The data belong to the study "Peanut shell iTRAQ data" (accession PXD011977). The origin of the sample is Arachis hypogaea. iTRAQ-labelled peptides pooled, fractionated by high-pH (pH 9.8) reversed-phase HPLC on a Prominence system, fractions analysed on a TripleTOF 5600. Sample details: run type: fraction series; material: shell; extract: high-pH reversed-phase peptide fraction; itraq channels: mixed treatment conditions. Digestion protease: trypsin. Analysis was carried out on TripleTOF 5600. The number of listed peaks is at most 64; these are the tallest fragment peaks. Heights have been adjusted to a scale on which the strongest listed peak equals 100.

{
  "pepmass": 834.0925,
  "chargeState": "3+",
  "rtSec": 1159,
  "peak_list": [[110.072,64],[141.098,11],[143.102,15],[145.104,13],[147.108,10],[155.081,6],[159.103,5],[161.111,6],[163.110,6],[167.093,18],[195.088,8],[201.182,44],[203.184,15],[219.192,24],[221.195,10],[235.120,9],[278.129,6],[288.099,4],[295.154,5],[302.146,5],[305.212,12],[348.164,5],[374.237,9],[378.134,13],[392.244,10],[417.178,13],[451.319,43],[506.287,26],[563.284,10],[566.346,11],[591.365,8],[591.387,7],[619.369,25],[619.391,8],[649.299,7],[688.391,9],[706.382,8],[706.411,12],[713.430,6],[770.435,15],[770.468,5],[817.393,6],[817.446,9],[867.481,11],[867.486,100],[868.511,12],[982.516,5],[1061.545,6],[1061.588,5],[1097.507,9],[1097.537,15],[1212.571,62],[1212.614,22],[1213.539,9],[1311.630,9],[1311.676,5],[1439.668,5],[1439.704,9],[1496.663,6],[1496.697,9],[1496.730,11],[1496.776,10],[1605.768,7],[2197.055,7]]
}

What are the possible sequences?
[+304.2054]-SNLSEFDDVQGHPGFDK[+304.2054] [99%]

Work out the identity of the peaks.
451.319 -> y1+, 566.346 -> y2+, 770.435 -> y4+, 867.486 -> y5+, 1061.588 -> y7+, 392.244 -> b1+, 506.287 -> b2+, 619.369 -> b3+, 706.411 -> b4+, 982.516 -> b6+, 1097.537 -> b7+, 1212.571 -> b8+, 1311.630 -> b9+, 1439.704 -> b10+, 1496.730 -> b11+, 817.393 -> b12++, 688.391 -> b4-H2O+, 817.446 -> b5-H2O+, 591.387 -> a3+, 155.081 -> PG internal, 167.093 -> GH-CO internal, 195.088 -> GH internal, 235.120 -> HP internal, 417.178 -> PGFD internal, 110.072 -> immonium H, 305.212 -> intact tag

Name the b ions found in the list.
b1, b2, b3, b4, b6, b7, b8, b9, b10, b11 and b12.